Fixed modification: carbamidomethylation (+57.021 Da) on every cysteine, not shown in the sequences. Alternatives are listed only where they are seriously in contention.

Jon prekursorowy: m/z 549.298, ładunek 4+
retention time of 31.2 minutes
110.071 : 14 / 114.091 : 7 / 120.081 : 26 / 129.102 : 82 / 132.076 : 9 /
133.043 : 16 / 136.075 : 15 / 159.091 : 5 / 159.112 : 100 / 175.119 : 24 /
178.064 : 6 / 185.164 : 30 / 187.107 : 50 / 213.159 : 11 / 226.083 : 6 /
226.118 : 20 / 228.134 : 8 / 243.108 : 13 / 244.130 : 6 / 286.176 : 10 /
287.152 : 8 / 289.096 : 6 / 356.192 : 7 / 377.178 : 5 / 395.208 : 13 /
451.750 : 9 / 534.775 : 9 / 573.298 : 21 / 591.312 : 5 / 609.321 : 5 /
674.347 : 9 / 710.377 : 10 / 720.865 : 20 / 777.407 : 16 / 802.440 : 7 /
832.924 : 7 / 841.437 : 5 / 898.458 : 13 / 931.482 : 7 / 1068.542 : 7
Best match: SVVLNQLCVLHEKTPVSDR
ID confidence: confident
Mods: only the fixed ones; Theoretical neutral mass: 2193.1576 Da; Intensity explained: 65%; Cleavages seen: 14 of 18; Protein: Albumin (ALB, P02768); Position in protein: 478-496; Protein's organism: Homo sapiens; Neutral mass: 2193.163 Da
Peak identities:
110.071 imm H
133.043 imm C(cam)
159.112 a2
175.119 y1
185.164 internal VL-CO
187.107 b2
213.159 internal VL
228.134 internal LN
243.108 internal NQ
286.176 b3
287.152 y5++
356.192 internal LNQ
377.178 y3
534.775 y9++
573.298 y5
591.312 y10++
674.347 y6
720.865 y12++
777.407 y13++
802.440 y7
832.924 y14-NH3++
841.437 y14++
898.458 y15++
931.482 y8
1068.542 y9

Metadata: Sample origin: Homo sapiens. Urine ultrafiltration separating proteins (retentate, digested) from endogenous peptides (filtrate); each fractionated into pooled fractions (3-5, 6, 7-9); LC-MS/MS on Q Exactive, duplicate injections. The sample: material: urine; clinical group: healthy; extract: protein fraction (ultrafiltration retentate, digested); fraction: fraction 7-9; method: LC-MS/MS, Q Exactive. MS/MS fragmentation: HCD.